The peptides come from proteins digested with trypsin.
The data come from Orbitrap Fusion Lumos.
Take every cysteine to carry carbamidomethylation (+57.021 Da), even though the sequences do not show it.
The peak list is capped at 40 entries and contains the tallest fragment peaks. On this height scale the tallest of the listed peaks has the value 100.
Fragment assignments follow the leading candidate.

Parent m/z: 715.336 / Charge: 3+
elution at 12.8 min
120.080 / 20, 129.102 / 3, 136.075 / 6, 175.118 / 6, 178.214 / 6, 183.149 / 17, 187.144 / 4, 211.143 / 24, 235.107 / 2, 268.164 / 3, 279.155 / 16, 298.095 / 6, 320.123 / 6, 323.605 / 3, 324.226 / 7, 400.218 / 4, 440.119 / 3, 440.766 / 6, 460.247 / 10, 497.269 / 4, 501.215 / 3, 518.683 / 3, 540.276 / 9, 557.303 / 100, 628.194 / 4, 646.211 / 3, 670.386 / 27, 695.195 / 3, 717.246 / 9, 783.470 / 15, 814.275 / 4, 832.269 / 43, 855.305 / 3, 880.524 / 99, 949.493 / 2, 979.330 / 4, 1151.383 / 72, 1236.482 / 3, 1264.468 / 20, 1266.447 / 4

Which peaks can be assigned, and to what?
imm F	120.08
y1	175.12
int(LP-CO)	183.15
int(LP)	211.14
y5^2	279.16
b2	298.10
int(DFG)	320.12
b5^2	323.61
int(LPL)	324.23
b3-H2O	440.12
y8^2	440.77
y4	460.25
b9^2	518.68
y5-NH3	540.28
y5	557.30
b5-H2O	628.19
b5	646.21
y6	670.39
b6	717.25
y7	783.47
b7	832.27
y8	880.52
b8	979.33
b10	1151.38
b11	1264.47

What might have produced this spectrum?
1) HCCSTADFGDLPLLPPTSR	almost certain

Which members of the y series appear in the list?
y1, y4, y5, y6, y7 and y8.